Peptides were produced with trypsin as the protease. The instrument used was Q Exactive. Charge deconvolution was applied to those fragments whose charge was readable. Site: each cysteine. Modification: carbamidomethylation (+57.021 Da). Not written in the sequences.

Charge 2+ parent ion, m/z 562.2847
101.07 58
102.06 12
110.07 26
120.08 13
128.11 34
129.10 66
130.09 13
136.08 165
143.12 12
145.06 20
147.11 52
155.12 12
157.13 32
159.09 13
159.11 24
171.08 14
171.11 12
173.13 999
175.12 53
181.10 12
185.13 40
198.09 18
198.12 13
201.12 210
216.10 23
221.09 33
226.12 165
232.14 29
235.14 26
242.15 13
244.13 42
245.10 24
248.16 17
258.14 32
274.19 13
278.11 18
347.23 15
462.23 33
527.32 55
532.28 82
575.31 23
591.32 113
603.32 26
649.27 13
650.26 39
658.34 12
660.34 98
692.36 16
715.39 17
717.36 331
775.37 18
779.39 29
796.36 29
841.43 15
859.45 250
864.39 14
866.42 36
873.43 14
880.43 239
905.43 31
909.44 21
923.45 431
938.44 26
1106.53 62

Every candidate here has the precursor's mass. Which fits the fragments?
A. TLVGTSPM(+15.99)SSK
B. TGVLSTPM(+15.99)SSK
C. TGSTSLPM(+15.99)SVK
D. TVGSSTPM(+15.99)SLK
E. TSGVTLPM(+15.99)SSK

D; TVGSSTPM(+15.99)SLK.

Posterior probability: 99%
Fragment assignments:
y1	147.11
y3	347.23
y5	591.32
y6	692.36
y7	779.39
y8	866.42
y9	923.45
y9^2	462.23
b2	201.12
b3	258.14
y1-H2O	129.10
y1-NH3	130.09
y5-CH4SO	527.32
y9-CH4SO	859.45
y9-H2O	905.43
a2	173.13
GS internal	145.06
VGS-H2O internal	226.12
VGS internal	244.13
PM(+15.99) internal	245.10